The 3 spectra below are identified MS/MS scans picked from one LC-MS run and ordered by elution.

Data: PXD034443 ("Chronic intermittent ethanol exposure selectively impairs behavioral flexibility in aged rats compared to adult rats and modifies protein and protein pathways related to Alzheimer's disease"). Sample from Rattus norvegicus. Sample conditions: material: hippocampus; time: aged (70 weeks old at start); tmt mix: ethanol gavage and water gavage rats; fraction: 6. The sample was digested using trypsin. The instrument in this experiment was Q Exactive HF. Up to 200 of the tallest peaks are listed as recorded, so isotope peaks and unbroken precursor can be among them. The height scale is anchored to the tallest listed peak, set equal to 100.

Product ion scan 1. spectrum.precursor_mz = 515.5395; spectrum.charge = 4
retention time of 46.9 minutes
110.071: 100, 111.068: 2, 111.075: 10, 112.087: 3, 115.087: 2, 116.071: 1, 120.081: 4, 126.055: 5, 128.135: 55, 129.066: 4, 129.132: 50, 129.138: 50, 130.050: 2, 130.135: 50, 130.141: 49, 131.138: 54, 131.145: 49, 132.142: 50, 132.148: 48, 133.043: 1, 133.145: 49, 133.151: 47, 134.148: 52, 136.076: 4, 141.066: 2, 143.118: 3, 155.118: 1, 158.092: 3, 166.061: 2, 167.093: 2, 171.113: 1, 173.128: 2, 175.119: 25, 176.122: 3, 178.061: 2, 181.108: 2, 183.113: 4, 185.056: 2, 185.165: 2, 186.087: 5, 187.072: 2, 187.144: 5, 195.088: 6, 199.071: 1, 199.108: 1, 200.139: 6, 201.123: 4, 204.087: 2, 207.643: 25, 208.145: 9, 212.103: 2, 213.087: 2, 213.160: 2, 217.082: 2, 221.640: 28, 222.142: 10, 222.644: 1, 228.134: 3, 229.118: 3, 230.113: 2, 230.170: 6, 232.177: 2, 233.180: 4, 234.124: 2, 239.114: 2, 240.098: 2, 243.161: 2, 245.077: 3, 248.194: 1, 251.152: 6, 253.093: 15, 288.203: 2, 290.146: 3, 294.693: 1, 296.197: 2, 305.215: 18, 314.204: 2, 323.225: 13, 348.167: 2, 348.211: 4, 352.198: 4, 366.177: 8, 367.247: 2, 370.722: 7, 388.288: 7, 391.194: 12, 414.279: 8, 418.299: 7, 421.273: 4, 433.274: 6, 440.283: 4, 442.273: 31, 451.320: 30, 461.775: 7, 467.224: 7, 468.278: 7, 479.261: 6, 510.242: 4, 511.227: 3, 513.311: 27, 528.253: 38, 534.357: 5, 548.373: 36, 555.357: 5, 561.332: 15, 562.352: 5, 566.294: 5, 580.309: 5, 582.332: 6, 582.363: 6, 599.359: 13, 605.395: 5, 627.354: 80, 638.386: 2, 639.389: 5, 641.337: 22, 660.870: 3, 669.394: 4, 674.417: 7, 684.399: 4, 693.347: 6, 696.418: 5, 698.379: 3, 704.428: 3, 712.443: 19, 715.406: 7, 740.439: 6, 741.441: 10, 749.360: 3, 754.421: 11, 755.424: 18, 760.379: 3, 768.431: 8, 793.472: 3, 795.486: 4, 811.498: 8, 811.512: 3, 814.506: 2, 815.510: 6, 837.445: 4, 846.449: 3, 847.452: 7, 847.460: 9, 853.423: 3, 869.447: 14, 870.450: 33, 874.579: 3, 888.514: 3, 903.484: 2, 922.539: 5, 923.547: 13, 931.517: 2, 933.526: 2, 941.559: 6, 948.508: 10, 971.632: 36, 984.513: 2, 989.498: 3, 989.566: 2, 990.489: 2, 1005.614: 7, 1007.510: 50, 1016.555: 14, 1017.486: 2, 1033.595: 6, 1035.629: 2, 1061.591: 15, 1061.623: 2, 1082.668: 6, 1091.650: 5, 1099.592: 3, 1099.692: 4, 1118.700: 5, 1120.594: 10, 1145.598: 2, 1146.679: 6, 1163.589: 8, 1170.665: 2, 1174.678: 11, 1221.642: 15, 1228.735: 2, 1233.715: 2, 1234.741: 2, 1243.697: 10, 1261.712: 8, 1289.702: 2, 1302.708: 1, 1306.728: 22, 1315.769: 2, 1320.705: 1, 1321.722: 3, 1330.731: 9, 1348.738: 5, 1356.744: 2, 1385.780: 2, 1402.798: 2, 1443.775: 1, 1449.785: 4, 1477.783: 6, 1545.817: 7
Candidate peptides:
  (tmtpro)-HANIVTLHDLIHTDR - almost certain, 99%
Assigned peaks: 175.119 -> y1, 290.146 -> y2, 391.194 -> y3, 528.253 -> y4, 641.337 -> y5, 754.421 -> y6, 869.447 -> y7, 442.273 -> b1, 221.640 -> b1²⁺, 513.311 -> b2, 627.354 -> b3, 740.439 -> b4, 370.722 -> b4²⁺, 158.092 -> y1-NH3, 510.242 -> y4-H2O, 511.227 -> y4-NH3, 922.539 -> b6-H2O, 461.775 -> b6-H2O²⁺, 1035.629 -> b7-H2O, 414.279 -> a1, 599.359 -> a3, 712.443 -> a4, 352.198 -> internal TLH, 366.177 -> internal LHD, 467.224 -> internal TLHD, 479.261 -> internal LHDL, 110.071 -> imm. H, 112.087 -> imm. R-NH3, 305.215 -> intact tag, 128.135 -> reporter ion, 129.132 -> reporter ion, 129.138 -> reporter ion, 130.135 -> reporter ion, 130.141 -> reporter ion, 131.138 -> reporter ion, 131.145 -> reporter ion, 132.142 -> reporter ion, 132.148 -> reporter ion, 133.145 -> reporter ion, 133.151 -> reporter ion, 134.148 -> reporter ion, 111.075 -> imm. H isotope, 176.122 -> y1 isotope, 222.142 -> b1²⁺ isotope, 222.644 -> b1²⁺ 2nd isotope

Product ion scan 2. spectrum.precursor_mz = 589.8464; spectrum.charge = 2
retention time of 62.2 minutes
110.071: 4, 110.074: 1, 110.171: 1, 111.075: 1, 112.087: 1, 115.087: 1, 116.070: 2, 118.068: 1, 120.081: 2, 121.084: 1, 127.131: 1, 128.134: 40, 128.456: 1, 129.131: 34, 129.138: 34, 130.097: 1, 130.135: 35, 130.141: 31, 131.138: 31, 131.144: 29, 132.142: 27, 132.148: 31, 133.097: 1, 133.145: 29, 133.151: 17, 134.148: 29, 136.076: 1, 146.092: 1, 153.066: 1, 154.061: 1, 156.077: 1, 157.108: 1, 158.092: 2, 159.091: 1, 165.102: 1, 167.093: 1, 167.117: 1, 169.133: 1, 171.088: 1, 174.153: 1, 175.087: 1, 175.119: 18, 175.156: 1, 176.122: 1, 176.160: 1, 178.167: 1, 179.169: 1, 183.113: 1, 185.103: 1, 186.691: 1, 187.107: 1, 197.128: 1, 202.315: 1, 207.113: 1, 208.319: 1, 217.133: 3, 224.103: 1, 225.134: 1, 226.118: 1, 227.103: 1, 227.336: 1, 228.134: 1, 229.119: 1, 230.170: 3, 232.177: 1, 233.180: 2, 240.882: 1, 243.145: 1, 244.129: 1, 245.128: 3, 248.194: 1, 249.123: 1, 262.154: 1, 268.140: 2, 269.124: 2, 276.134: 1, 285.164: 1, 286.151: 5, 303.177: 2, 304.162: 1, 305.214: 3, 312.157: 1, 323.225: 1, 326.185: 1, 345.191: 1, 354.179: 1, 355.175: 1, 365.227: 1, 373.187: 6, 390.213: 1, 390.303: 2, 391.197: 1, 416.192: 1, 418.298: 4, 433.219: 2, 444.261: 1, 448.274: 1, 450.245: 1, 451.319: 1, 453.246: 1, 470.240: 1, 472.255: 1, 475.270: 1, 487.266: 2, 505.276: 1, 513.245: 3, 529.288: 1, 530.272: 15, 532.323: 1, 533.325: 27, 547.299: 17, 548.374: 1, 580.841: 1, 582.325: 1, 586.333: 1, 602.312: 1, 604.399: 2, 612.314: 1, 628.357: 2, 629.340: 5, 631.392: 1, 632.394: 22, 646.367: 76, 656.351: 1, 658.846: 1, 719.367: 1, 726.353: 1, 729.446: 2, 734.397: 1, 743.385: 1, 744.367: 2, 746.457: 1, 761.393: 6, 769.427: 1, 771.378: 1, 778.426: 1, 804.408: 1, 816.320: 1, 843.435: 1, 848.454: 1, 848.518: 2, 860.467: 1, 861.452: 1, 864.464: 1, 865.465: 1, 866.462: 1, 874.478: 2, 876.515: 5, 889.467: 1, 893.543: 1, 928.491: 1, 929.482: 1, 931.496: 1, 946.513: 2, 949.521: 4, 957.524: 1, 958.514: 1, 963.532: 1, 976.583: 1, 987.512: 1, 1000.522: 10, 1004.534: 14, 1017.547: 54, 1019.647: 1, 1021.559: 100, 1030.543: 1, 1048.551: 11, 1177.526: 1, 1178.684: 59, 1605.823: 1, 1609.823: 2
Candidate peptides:
  (tmtpro)-LDVPFQR - almost certain, 99%
Assigned peaks: 175.119 -> y1, 303.177 -> y2, 450.245 -> y3, 547.299 -> y4, 646.367 -> y5, 761.393 -> y6, 418.298 -> b1, 533.325 -> b2, 632.394 -> b3, 729.446 -> b4, 876.515 -> b5, 157.108 -> y1-H2O, 158.092 -> y1-NH3, 285.164 -> y2-H2O, 286.151 -> y2-NH3, 433.219 -> y3-NH3, 529.288 -> y4-H2O, 530.272 -> y4-NH3, 629.340 -> y5-NH3, 743.385 -> y6-H2O, 744.367 -> y6-NH3, 390.303 -> a1, 604.399 -> a3, 848.518 -> a5, 580.841 -> precursor-H2O²⁺, 1178.684 -> precursor, 169.133 -> internal VP-CO, 197.128 -> internal VP, 217.133 -> internal PF-CO, 245.128 -> internal PF, 276.134 -> internal FQ, 312.157 -> internal DVP, 373.187 -> internal PFQ, 472.255 -> internal VPFQ, 112.087 -> imm. R-NH3, 120.081 -> imm. F, 305.214 -> intact tag, 127.131 -> reporter ion, 128.134 -> reporter ion, 129.131 -> reporter ion, 129.138 -> reporter ion, 130.135 -> reporter ion, 130.141 -> reporter ion, 131.138 -> reporter ion, 131.144 -> reporter ion, 132.142 -> reporter ion, 132.148 -> reporter ion, 133.145 -> reporter ion, 133.151 -> reporter ion, 134.148 -> reporter ion, 121.084 -> imm. F isotope, 176.122 -> y1 isotope

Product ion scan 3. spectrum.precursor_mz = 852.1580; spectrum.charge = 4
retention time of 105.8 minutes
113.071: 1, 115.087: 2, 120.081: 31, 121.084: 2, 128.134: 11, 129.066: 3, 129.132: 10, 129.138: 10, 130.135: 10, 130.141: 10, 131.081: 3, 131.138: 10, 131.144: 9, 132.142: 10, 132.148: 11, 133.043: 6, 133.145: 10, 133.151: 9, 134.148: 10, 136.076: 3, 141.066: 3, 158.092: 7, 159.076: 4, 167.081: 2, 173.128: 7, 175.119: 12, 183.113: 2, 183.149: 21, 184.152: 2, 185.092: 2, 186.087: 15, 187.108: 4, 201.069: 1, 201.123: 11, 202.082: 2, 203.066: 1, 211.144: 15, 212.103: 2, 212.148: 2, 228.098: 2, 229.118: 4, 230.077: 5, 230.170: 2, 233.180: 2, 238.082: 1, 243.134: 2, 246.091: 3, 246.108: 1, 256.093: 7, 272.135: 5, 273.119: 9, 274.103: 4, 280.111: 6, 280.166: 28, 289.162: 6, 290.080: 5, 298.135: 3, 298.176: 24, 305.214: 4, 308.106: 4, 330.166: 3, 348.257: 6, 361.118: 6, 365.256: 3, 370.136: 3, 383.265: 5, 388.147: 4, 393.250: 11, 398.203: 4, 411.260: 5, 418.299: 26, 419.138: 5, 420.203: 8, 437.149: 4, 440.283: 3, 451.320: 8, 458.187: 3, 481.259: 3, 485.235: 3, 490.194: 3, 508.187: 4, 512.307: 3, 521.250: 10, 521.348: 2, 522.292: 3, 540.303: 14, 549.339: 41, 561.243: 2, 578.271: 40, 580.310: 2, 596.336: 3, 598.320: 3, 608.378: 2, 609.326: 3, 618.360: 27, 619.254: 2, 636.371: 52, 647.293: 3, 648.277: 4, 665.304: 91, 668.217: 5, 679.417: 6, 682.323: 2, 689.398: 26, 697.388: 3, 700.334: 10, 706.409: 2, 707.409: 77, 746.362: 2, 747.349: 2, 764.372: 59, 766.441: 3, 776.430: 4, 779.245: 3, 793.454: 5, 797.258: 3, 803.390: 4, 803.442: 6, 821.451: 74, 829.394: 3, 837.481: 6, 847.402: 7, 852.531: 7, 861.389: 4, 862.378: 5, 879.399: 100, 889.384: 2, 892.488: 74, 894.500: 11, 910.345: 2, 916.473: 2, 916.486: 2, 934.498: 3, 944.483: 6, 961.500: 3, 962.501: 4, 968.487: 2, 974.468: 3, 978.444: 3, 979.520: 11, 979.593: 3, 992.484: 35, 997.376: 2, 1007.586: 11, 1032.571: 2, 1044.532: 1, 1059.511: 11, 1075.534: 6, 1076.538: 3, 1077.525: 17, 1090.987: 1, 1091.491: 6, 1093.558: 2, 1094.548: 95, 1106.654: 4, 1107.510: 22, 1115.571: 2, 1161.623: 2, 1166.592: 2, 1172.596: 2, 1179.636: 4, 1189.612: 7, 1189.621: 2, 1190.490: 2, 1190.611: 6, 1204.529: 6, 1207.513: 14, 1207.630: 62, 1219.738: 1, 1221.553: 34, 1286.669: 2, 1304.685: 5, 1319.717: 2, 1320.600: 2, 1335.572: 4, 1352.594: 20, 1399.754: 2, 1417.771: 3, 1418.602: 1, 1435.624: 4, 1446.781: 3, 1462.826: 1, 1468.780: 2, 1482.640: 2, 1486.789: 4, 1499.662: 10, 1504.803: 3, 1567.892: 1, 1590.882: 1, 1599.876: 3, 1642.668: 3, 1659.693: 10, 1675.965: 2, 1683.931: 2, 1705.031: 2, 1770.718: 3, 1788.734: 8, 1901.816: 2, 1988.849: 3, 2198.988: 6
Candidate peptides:
  (tmtpro)-LMSANASDLPLSIEC(cam)FMNDIDVSGTMNR - almost certain, 99%
Assigned peaks: 175.119 -> y1, 289.162 -> y2, 420.203 -> y3, 521.250 -> y4, 578.271 -> y5, 665.304 -> y6, 764.372 -> y7, 879.399 -> y8, 992.484 -> y9, 1107.510 -> y10, 1221.553 -> y11, 1352.594 -> y12, 1499.662 -> y13, 1659.693 -> y14, 1788.734 -> y15, 1901.816 -> y16, 1988.849 -> y17, 2198.988 -> y19, 418.299 -> b1, 549.339 -> b2, 636.371 -> b3, 707.409 -> b4, 821.451 -> b5, 892.488 -> b6, 979.520 -> b7, 1094.548 -> b8, 1207.630 -> b9, 1304.685 -> b10, 1417.771 -> b11, 1504.803 -> b12, 158.092 -> y1-NH3, 272.135 -> y2-NH3, 561.243 -> y5-NH3, 647.293 -> y6-H2O, 648.277 -> y6-NH3, 746.362 -> y7-H2O, 747.349 -> y7-NH3, 861.389 -> y8-H2O, 862.378 -> y8-NH3, 974.468 -> y9-H2O, 1204.529 -> y11-NH3, 1335.572 -> y12-NH3, 1482.640 -> y13-NH3, 1642.668 -> y14-NH3, 1770.718 -> y15-H2O, 1090.987 -> y19-H2O²⁺, 1091.491 -> y19-NH3²⁺, 618.360 -> b3-H2O, 689.398 -> b4-H2O, 803.442 -> b5-H2O, 962.501 -> b7-NH3, 1077.525 -> b8-NH3, 1189.612 -> b9-H2O, 1286.669 -> b10-H2O, 1399.754 -> b11-H2O, 1486.789 -> b12-H2O, 1599.876 -> b13-H2O, 521.348 -> a2, 608.378 -> a3, 679.417 -> a4, 793.454 -> a5, 1179.636 -> a9, 131.081 -> internal SA-CO, 141.066 -> internal SA-H2O, 159.076 -> internal SA, 173.128 -> internal LS-CO, 183.113 -> internal LS-H2O, 183.149 -> internal LP-CO, 186.087 -> internal AN, 187.108 -> internal VS, 201.123 -> internal LS, 202.082 -> internal ND-CO, 203.066 -> internal SD, 211.144 -> internal LP, 228.098 -> internal SGT-H2O, 229.118 -> internal DL, 230.077 -> internal ND, 243.134 -> internal IE, 246.091 -> internal MN, 246.108 -> internal SGT, 256.093 -> internal ASD-H2O, 273.119 -> internal SAN, 274.103 -> internal ASD, 280.111 -> internal C(cam)F-CO, 280.166 -> internal PLS-H2O, 290.080 -> internal EC(cam), 298.176 -> internal PLS, 308.106 -> internal C(cam)F, 330.166 -> internal SIE, 361.118 -> internal MND, 388.147 -> internal NASD, 411.260 -> internal LPLS, 419.138 -> internal EC(cam)F-H2O, 437.149 -> internal EC(cam)F, 458.187 -> internal NDID, 490.194 -> internal SIEC(cam), 508.187 -> internal FMND, 540.303 -> internal PLSIE, 700.334 -> internal PLSIEC(cam), 120.081 -> imm. F, 133.043 -> imm. C(cam), 305.214 -> intact tag, 128.134 -> reporter ion, 129.132 -> reporter ion, 129.138 -> reporter ion, 130.135 -> reporter ion, 130.141 -> reporter ion, 131.138 -> reporter ion, 131.144 -> reporter ion, 132.142 -> reporter ion, 132.148 -> reporter ion, 133.145 -> reporter ion, 133.151 -> reporter ion, 134.148 -> reporter ion, 121.084 -> imm. F isotope, 184.152 -> internal LP-CO isotope, 212.148 -> internal LP isotope, 1190.611 -> b9-H2O isotope